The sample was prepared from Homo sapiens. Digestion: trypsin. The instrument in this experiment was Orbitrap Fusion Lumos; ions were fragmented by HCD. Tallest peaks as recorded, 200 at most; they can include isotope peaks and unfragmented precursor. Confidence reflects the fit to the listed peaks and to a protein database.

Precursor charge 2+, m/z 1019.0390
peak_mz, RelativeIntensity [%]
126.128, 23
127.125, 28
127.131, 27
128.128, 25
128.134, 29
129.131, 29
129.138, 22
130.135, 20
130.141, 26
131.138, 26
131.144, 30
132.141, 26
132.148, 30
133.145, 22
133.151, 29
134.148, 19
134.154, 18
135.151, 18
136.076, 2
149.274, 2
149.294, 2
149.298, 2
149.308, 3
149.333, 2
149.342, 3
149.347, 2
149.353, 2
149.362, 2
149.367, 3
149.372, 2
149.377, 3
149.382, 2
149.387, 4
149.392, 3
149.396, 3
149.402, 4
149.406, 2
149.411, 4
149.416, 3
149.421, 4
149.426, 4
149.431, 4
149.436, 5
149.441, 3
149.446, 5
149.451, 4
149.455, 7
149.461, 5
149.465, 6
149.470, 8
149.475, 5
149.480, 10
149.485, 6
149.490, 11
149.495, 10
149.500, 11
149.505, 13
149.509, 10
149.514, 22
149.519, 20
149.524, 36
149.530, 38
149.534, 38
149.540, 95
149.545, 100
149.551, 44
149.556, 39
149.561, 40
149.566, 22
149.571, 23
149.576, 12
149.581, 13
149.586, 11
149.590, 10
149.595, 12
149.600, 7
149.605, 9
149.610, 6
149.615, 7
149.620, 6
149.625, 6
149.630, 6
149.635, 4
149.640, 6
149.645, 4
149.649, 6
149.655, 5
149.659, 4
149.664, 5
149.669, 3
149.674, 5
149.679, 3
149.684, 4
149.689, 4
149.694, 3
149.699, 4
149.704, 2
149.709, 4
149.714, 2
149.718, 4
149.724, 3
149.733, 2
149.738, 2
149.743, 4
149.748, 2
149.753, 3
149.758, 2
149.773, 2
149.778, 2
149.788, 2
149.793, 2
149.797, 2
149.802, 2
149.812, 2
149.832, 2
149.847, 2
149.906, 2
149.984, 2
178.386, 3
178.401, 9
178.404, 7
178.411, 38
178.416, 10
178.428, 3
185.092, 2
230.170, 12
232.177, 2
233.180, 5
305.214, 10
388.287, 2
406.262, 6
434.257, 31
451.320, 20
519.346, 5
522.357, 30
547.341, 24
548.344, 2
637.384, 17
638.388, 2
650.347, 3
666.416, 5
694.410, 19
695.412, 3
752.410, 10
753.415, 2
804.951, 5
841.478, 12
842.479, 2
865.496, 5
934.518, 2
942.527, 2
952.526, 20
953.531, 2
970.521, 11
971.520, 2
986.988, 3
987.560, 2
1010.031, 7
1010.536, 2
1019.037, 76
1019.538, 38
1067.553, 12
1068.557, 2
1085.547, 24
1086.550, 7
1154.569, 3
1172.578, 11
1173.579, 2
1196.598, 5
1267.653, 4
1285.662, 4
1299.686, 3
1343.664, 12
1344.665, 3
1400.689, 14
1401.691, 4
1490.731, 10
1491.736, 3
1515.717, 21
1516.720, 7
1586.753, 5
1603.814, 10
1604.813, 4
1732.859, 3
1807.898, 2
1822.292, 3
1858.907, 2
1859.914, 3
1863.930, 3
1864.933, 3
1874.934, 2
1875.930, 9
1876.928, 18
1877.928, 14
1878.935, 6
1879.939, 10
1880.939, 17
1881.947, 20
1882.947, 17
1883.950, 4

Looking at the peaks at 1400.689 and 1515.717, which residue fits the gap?
The gap equals 115.028 and corresponds to aspartate (D), which has a residue mass of 115.027.

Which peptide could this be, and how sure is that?
(tmtpro)-ELFFEDSIDDAK(tmtpro)
Posterior probability: 0.99
Runners-up: none

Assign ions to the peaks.
126.128 reporter
127.125 reporter
127.131 reporter
128.128 reporter
128.134 reporter
129.131 reporter
129.138 reporter
130.135 reporter
130.141 reporter
131.138 reporter
131.144 reporter
132.141 reporter
132.148 reporter
133.145 reporter
133.151 reporter
134.148 reporter
134.154 reporter
135.151 reporter
305.214 whole tag
406.262 a1
434.257 b1
451.320 y1
519.346 a2
522.357 y2
547.341 b2
548.344 b2 13C
637.384 y3
638.388 y3 13C
666.416 a3
694.410 b3
695.412 b3 13C
752.410 y4
753.415 y4 13C
841.478 b4
842.479 b4 13C
865.496 y5
934.518 y6-H2O
942.527 a5
952.526 y6
953.531 y6 13C
970.521 b5
971.520 b5 13C
1010.031 parent-H2O++
1010.536 parent-H2O++ 13C
1019.037 parent++
1019.538 parent++ 13C
1067.553 y7
1068.557 y7 13C
1085.547 b6
1086.550 b6 13C
1154.569 b7-H2O
1172.578 b7
1173.579 b7 13C
1196.598 y8
1267.653 b8-H2O
1285.662 b8
1343.664 y9
1344.665 y9 13C
1400.689 b9
1401.691 b9 13C
1490.731 y10
1491.736 y10 13C
1515.717 b10
1516.720 b10 13C
1586.753 b11
1603.814 y11
1604.813 y11 13C

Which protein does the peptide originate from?
CCR4-NOT transcription complex subunit 8 (CNOT8, Q9UFF9), residues 243 to 254.

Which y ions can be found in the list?
y1, y2, y3, y4, y5, y6, y7, y8, y9, y10 and y11.